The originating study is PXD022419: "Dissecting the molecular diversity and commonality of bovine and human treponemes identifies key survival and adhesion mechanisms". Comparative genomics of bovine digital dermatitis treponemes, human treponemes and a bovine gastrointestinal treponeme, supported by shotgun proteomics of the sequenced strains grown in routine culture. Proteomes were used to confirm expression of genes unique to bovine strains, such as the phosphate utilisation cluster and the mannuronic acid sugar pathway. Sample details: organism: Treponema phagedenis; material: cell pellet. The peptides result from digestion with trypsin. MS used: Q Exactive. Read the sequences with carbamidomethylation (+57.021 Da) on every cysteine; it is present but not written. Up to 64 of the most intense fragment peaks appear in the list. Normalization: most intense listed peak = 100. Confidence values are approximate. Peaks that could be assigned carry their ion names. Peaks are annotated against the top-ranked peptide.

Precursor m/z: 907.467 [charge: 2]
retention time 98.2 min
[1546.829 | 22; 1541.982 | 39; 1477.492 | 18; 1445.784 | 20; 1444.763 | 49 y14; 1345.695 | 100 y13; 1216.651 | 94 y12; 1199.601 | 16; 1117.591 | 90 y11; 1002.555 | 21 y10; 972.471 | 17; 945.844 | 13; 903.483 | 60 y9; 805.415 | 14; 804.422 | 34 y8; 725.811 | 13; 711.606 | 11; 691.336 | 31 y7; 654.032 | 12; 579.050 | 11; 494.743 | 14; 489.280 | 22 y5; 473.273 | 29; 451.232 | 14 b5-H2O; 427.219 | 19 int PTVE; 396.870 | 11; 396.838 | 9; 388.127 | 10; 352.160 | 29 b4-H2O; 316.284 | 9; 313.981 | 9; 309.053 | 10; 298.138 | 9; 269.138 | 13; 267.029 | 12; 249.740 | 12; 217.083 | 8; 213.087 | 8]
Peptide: GNPTVEVDVVLSDGSLGR (99%)
Share of listed intensity explained: 61%
Bonds covered: 9 of 17
Protein: Enolase (eno, A0AAE6M6D2)
Residues: 17-34
Observed mass: 1812.919 Da
Residues whose order the peaks leave open: G1-T4, S12-D13, G14-R18